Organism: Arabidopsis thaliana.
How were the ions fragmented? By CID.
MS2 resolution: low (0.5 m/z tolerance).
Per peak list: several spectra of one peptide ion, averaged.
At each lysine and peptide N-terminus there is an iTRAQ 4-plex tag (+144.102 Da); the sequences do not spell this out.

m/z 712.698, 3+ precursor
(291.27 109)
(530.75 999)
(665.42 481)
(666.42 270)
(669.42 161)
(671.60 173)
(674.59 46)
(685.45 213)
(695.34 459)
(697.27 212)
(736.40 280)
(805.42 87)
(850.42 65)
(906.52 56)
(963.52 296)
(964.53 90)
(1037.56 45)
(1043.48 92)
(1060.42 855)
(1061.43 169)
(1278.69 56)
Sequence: VGGPPLPSGGLPGTDNSDQAR
Estimated confidence: very likely
Modifications: only the fixed ones | Species: Arabidopsis thaliana
Peaks accounted for:
805.42 → y7
1060.42 → y10
530.75 → y10++
736.40 → y15++
665.42 → b6
1043.48 → y10-NH3
963.52 → y9 or b10
1061.43 → y10 isotope